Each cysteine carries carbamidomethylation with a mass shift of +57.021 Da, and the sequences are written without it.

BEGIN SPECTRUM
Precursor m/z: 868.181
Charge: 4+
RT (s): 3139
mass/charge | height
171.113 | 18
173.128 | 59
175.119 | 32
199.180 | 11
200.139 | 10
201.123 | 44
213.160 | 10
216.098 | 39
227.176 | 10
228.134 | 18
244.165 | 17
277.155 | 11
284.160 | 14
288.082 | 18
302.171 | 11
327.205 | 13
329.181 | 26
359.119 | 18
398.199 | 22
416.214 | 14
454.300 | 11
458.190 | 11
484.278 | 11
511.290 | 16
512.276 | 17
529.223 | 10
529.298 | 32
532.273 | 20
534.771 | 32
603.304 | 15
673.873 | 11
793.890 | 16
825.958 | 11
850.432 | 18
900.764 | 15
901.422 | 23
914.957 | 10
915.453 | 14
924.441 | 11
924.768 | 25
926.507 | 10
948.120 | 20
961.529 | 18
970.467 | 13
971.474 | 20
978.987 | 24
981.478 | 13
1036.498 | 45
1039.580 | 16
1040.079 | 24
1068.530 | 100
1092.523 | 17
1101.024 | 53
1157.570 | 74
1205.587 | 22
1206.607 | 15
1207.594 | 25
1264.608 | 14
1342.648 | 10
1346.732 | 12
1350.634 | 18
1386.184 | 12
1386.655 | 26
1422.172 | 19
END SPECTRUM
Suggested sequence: SLTNLVAAGDDVLEDQEILMHHPPQVDELDR (almost certain, 99%)
Modifications: none | Elemental formula: C148H237N41O53S | Bonds covered: 21 of 30 | Neutral mass: 3468.695 Da | Stretches of unproven order: S1-L2, G9-D10, D11-V12, L19-M20, P24-D27, E28-D30
Assignments: [(1068.530, "y_9"), (1157.570, "y_19++"), (173.128, "a_2"), (1101.024, "y_18++"), (1036.498, "y_17++"), (201.123, "b_2"), (216.098, "internal TN"), (529.298, "b_5"), (175.119, "y_1"), (534.771, "y_9++"), (329.181, "internal LTN"), (924.768, "y_24+++ isotope"), (978.987, "y_16++"), (398.199, "b_4-H2O"), (1205.587, "y_10"), (971.474, "y_8"), (532.273, "y_4"), (948.120, "y_25+++"), (288.082, "internal GDD"), (850.432, "y_14++"), (228.134, "internal NL"), (171.113, "internal VA"), (1350.634, "y_23++"), (359.119, "internal AGDD"), (512.276, "b_5-NH3"), (511.290, "b_5-H2O"), (793.890, "y_13++"), (603.304, "y_10++"), (900.764, "y_23+++"), (915.453, "y_15++ isotope"), (416.214, "b_4"), (1264.608, "y_21++"), (284.160, "b_3-H2O"), (327.205, "internal NLV"), (970.467, "y_16-NH3++"), (302.171, "b_3"), (484.278, "internal QEIL"), (924.441, "y_24+++"), (199.180, "internal IL-CO"), (200.139, "internal NL-CO"), (1342.648, "y_11"), (227.176, "internal IL"), (213.160, "internal LV"), (914.957, "y_15++")]

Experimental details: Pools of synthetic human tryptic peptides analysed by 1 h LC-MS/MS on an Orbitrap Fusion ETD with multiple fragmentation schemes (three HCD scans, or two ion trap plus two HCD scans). Sample details: run type: standard. MS/MS fragmentation: HCD. Origin: chemical peptide synthesis.